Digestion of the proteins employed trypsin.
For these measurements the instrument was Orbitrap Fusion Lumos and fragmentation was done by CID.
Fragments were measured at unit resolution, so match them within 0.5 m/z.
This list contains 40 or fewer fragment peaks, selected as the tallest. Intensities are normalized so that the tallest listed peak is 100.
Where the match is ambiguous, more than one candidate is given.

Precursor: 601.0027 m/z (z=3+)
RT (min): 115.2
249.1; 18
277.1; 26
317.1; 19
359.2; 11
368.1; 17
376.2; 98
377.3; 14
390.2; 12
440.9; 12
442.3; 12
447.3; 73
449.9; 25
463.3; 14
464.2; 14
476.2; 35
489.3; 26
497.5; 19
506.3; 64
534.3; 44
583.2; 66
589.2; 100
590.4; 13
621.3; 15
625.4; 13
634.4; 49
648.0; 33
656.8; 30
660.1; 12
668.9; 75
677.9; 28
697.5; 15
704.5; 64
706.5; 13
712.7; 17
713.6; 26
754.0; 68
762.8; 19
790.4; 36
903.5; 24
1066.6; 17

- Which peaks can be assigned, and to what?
  249.1: a2; 277.1: b2; 359.2: y1-NH3; 368.1: y5²⁺; 376.2: y1; 377.3: y1+i; 390.2: b3; 447.3: y2; 449.9: y6²⁺; 489.3: b4; 506.3: y7²⁺; 534.3: y3; 621.3: y4; 625.4: b11-H2O²⁺; 634.4: b11²⁺; 656.8: y10²⁺; 668.9: b12-H2O²⁺; 677.9: b12²⁺; 697.5: y11-H2O²⁺; 704.5: b13-H2O²⁺; 706.5: y11²⁺; 713.6: b13²⁺; 762.8: y12²⁺; 790.4: b7; 903.5: b8; 1066.6: b9

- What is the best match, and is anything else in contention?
  LYLVSDVLYNSSAK[+229.1629] [99%]